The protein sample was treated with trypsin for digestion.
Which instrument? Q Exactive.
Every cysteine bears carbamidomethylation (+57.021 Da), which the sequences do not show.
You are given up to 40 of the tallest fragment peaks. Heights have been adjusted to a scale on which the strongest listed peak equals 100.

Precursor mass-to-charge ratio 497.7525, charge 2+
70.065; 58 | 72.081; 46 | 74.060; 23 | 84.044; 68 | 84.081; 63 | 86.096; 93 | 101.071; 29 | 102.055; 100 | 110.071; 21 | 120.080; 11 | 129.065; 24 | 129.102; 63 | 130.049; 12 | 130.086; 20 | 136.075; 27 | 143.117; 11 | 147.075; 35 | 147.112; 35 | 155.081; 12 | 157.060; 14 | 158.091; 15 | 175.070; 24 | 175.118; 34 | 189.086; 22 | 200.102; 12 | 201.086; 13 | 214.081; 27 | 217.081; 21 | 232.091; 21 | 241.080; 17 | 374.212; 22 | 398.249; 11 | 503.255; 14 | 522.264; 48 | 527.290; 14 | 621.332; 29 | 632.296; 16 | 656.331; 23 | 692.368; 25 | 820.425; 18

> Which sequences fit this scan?
1. SSGAAVGGGGFK, high, 99%

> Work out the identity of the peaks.
72.081: imm(V); 84.081: imm(K-NH3); 120.080: imm(F); 129.102: y1-H2O; 130.086: y1-NH3; 147.075: a2; 147.112: y1; 157.060: b2-H2O; 175.070: b2; 200.102: int(GAA); 214.081: b3-H2O; 232.091: b3; 522.264: y6; 621.332: y7; 692.368: y8; 820.425: y10

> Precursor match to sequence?
With a calculated m/z of 497.7513, the error comes to +2.5 ppm.

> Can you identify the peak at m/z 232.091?
The annotation at m/z 232.091 is b3, which stands for the first 3 residues (SSG), charge 1+.

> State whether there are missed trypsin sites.
There are none.

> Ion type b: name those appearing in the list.
b2 and b3.